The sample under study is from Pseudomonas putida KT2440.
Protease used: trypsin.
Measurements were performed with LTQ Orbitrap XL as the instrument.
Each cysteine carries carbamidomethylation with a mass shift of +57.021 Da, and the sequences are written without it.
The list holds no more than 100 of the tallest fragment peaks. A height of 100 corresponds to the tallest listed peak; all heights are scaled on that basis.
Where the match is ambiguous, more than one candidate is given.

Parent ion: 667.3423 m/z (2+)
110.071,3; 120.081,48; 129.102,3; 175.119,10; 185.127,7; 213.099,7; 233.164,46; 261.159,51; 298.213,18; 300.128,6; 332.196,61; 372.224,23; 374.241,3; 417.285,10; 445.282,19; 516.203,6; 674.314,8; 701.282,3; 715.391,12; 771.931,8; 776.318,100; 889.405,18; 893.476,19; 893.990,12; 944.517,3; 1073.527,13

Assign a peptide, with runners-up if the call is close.
FLALLPYTDSHG (99%)

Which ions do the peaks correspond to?
imm H = 110.071, imm F = 120.081, int(LA) = 185.127, y2 = 213.099, a2 = 233.164, b2 = 261.159, int(LAL) = 298.213, y3 = 300.128, b3 = 332.196, a4 = 417.285, b4 = 445.282, y5 = 516.203, y7 = 776.318, y8 = 889.405, y10 = 1073.527

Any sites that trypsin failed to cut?
Zero missed sites.

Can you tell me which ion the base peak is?
The peak at m/z 776.318 is assigned to y7, which represents the last 7 residues (PYTDSHG), charge 1+.

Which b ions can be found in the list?
b2, b3 and b4.

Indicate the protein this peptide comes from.
Small ribosomal subunit protein bS18 (rpsR, Q88DE9), residues 64 to 75.